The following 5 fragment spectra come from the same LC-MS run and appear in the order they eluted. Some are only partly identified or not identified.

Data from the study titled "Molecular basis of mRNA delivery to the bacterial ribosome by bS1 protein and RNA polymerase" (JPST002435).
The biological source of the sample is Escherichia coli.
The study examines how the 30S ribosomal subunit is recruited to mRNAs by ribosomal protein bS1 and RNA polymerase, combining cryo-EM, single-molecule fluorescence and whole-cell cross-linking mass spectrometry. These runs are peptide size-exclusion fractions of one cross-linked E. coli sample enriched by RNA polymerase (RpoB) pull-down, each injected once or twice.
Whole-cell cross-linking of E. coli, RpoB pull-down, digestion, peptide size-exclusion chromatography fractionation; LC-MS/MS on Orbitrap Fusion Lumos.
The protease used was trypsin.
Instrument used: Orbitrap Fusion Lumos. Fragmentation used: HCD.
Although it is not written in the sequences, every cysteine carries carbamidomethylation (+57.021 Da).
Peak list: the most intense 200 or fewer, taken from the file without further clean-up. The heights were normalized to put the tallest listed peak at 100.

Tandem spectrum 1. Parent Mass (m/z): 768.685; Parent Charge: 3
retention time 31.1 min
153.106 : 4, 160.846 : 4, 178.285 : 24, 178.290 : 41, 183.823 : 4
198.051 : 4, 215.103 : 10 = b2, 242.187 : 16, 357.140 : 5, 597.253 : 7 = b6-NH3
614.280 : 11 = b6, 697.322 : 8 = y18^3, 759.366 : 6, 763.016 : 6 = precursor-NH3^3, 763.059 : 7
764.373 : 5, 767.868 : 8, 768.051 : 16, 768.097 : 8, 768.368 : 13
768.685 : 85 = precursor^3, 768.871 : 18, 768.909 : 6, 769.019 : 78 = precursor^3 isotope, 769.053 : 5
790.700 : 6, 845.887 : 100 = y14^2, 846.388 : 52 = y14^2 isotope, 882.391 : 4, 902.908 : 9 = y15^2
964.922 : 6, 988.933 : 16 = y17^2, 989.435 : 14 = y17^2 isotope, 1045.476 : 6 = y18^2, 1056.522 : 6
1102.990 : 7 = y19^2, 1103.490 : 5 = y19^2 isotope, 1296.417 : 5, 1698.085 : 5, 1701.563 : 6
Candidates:
- VDLDGNPCGE(+14.02)LDEQHVEHAR (0.10)
- VDLDGNPCGELDE(+14.02)QHVEHAR (0.10)
- VDLDGNPCGELDEQHVE(+14.02)HAR (0.10)

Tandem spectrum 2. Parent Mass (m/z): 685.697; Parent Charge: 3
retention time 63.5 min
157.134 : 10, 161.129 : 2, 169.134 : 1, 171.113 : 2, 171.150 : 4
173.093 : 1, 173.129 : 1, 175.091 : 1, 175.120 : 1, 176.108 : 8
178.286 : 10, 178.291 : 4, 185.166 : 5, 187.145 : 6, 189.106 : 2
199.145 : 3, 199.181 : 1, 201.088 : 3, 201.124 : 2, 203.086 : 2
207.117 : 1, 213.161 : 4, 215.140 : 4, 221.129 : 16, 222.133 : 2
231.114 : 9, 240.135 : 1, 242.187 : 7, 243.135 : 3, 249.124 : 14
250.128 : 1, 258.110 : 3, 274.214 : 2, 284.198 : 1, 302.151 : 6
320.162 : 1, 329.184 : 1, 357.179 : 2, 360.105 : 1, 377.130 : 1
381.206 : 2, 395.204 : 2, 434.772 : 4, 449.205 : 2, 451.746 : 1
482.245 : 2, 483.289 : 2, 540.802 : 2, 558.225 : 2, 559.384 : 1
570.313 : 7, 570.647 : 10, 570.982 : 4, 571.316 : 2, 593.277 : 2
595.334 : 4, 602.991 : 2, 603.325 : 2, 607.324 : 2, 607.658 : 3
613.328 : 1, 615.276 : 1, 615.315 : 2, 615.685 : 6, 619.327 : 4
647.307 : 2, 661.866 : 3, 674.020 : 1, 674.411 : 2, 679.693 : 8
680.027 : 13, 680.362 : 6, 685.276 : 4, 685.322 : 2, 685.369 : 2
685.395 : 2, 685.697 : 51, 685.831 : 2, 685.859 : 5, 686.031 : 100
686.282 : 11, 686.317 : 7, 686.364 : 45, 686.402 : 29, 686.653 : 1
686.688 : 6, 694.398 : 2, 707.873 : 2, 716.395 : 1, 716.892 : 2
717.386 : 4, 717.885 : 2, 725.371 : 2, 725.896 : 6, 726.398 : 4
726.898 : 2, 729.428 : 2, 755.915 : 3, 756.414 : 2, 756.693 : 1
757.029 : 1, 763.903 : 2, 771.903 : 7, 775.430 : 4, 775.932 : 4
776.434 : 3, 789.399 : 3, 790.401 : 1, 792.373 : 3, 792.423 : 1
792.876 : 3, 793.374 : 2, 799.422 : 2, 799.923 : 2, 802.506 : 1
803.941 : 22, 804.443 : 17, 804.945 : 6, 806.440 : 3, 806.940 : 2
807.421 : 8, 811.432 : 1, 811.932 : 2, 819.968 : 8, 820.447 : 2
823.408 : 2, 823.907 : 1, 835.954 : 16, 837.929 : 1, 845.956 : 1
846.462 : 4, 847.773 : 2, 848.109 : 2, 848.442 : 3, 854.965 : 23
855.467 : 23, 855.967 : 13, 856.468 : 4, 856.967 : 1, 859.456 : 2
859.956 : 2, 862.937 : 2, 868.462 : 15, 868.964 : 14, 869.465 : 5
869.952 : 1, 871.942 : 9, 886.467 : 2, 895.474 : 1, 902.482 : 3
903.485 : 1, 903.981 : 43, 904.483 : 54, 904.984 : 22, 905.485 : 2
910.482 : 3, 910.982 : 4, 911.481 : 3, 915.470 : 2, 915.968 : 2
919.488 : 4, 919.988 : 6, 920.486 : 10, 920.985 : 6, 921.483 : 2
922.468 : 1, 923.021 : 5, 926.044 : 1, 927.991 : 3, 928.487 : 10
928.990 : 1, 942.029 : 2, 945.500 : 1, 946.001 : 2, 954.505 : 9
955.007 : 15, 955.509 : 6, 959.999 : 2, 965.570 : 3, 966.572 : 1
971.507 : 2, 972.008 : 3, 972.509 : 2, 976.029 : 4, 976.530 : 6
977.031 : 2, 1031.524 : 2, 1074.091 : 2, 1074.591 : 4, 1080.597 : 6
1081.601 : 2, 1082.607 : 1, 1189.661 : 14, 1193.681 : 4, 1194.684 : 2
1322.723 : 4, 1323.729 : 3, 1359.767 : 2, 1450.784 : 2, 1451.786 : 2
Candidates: no reliable match

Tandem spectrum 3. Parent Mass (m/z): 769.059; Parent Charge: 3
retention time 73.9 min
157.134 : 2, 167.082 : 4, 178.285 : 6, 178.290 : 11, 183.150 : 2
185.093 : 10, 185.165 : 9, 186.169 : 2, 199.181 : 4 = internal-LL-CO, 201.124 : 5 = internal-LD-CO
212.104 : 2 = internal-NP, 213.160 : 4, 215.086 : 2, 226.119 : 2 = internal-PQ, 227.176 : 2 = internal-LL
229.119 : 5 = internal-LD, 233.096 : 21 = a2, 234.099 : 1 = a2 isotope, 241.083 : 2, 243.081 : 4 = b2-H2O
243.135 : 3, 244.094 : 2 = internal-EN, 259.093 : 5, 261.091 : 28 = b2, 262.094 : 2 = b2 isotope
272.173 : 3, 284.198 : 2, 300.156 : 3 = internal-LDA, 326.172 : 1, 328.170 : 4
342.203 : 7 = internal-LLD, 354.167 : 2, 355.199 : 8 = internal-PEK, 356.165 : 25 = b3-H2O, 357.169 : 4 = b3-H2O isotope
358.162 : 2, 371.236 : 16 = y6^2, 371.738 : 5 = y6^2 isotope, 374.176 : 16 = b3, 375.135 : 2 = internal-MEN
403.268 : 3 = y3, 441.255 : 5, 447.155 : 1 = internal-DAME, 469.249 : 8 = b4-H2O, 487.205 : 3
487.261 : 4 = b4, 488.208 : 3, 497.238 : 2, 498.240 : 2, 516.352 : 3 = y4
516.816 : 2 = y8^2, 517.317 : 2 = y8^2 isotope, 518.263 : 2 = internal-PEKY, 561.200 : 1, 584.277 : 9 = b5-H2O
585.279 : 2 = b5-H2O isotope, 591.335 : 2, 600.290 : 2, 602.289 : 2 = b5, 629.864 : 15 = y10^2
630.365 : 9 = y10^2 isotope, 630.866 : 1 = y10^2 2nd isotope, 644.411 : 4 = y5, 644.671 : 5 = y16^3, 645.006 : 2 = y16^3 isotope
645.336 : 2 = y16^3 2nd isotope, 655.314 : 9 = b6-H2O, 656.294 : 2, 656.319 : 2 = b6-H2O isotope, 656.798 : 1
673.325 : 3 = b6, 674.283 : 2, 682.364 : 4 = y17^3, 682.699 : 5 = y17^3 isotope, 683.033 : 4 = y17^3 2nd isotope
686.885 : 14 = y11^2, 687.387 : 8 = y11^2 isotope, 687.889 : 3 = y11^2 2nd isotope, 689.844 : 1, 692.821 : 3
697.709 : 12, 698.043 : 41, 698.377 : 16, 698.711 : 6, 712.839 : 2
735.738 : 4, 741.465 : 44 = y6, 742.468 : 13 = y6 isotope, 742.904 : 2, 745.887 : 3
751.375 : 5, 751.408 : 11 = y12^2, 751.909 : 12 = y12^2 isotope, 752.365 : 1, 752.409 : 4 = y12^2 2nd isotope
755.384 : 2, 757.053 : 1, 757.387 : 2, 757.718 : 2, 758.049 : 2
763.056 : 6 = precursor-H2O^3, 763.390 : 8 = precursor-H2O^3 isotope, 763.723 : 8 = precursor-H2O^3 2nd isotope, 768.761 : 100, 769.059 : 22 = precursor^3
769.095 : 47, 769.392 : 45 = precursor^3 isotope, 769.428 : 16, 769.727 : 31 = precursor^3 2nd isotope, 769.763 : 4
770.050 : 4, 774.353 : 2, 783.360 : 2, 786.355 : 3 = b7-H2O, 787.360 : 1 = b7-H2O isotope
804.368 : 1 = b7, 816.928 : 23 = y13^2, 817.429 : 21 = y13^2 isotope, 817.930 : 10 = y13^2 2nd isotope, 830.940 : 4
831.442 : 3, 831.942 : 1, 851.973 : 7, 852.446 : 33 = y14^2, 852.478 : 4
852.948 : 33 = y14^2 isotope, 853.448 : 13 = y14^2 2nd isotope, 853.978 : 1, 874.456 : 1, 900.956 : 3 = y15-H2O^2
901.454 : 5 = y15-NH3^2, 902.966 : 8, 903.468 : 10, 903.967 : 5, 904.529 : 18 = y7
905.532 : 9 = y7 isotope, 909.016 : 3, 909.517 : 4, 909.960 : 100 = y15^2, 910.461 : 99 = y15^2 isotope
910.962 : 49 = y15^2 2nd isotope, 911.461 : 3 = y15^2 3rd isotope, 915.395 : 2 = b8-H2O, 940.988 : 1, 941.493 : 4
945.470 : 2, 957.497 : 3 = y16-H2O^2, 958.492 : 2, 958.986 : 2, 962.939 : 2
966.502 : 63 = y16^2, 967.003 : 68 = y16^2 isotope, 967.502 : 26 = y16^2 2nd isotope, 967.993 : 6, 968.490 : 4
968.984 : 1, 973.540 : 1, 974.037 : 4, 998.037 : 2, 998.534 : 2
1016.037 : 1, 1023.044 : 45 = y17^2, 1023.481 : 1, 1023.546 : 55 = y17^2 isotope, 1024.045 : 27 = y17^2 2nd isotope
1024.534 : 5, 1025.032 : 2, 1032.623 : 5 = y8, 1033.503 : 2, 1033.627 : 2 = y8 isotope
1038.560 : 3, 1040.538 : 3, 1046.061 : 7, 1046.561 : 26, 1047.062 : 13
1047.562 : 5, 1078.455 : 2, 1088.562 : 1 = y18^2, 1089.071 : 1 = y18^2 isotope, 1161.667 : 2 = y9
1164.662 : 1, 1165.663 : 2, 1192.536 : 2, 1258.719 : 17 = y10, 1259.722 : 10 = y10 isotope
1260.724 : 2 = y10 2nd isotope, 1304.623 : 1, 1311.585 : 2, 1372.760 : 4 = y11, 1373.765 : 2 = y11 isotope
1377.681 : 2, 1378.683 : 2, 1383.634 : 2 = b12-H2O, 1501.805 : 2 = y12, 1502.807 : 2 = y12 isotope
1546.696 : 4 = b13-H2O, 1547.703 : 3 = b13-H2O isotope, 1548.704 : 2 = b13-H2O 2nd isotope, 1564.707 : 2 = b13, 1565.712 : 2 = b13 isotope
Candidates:
- EMLLDAMENPEKYPQLTIR(+14.02) (0.85)

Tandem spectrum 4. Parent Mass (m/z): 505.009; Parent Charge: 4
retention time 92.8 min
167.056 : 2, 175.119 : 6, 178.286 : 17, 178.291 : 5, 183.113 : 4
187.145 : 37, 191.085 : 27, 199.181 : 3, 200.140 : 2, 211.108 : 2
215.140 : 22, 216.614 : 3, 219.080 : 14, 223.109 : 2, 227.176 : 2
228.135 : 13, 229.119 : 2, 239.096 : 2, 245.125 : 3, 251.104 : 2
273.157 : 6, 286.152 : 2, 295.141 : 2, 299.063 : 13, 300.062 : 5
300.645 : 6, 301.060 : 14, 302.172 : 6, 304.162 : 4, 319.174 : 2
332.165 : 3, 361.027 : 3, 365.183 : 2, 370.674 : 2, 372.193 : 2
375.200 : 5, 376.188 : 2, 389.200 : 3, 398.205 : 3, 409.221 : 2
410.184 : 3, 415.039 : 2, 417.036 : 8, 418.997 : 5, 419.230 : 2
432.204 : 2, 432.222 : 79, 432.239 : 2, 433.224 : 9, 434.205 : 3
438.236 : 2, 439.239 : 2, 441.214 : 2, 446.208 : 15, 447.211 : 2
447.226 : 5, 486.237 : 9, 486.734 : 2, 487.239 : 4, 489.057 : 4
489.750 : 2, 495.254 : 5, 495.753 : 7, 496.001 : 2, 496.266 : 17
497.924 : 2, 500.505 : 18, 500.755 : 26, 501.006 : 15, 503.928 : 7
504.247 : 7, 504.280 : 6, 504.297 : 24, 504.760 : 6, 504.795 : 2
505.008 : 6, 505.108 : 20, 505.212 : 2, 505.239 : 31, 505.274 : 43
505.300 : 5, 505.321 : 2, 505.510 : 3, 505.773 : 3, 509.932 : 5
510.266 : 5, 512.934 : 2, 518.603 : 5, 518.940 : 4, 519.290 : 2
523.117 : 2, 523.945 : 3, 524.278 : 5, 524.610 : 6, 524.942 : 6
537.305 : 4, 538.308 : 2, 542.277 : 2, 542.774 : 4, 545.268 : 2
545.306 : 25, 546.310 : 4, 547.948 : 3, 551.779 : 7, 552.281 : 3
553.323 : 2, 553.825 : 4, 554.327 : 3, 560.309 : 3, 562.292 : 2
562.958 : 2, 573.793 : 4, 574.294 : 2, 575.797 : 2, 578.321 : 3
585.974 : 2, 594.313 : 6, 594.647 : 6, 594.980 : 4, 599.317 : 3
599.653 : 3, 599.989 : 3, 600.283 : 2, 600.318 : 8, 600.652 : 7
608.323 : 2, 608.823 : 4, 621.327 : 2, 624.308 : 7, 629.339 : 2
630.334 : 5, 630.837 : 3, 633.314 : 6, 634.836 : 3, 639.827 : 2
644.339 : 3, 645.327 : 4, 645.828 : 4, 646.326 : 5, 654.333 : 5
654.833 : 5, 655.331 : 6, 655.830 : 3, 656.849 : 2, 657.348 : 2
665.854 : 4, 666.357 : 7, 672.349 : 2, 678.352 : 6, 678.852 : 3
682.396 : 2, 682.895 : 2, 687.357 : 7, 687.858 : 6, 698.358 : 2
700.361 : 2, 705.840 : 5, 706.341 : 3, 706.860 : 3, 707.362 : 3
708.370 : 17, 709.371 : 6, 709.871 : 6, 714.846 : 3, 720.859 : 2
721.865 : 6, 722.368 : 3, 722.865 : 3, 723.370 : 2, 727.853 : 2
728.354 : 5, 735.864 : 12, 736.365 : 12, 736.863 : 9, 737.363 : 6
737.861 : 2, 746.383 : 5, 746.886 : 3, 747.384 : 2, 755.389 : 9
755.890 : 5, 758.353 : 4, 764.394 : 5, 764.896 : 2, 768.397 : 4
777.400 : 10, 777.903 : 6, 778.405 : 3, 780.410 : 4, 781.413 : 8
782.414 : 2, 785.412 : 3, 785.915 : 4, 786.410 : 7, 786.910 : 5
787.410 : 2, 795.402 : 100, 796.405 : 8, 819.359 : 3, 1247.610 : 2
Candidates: unassigned

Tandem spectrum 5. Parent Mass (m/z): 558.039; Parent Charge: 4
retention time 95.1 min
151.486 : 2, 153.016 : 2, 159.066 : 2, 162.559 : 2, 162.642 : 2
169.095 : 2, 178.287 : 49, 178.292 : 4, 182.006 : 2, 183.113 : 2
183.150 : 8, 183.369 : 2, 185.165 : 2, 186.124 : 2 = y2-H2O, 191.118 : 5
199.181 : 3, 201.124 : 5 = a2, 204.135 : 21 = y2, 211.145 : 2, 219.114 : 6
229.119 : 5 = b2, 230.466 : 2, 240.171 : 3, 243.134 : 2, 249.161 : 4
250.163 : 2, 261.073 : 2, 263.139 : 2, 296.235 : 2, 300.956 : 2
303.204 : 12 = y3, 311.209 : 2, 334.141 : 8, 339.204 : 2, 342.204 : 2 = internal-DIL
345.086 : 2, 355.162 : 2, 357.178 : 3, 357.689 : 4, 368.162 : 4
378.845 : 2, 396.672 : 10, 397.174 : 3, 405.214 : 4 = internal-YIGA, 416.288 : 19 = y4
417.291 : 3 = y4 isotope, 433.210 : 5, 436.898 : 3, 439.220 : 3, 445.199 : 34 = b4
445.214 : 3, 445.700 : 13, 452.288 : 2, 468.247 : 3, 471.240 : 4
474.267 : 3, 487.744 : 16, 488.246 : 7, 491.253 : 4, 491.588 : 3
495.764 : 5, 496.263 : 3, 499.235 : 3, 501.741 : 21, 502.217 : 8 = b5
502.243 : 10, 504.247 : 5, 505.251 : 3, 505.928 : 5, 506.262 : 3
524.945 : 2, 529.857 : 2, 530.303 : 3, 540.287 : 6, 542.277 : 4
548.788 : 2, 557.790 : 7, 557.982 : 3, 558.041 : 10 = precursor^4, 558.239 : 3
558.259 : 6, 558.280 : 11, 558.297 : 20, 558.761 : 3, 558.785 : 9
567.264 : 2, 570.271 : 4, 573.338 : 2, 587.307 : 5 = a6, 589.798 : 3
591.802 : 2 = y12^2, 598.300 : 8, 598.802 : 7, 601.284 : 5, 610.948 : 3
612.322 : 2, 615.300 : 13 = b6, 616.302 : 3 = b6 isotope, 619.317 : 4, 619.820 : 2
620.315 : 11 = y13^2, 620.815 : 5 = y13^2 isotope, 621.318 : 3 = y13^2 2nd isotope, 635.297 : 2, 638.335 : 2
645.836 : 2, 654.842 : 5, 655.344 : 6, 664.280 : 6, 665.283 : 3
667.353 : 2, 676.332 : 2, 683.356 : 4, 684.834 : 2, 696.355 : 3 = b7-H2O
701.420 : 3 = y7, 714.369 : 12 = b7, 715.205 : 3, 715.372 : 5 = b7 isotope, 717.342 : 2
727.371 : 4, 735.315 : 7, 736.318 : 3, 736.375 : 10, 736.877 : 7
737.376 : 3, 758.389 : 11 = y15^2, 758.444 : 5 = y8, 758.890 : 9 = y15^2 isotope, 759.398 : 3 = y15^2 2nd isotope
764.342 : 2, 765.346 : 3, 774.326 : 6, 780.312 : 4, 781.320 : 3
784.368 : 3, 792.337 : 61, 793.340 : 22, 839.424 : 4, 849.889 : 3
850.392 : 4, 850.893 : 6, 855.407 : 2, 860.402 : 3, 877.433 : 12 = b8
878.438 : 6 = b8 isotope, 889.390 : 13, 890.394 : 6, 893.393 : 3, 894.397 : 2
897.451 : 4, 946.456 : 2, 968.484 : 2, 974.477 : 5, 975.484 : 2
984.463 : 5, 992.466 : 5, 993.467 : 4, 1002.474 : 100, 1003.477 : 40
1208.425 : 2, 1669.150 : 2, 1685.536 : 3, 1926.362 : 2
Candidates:
- LDESGIVYIGAEVTGGDILVGK with an aluminium ion in place of three protons (+23.958 Da); the site is not settled (0.90)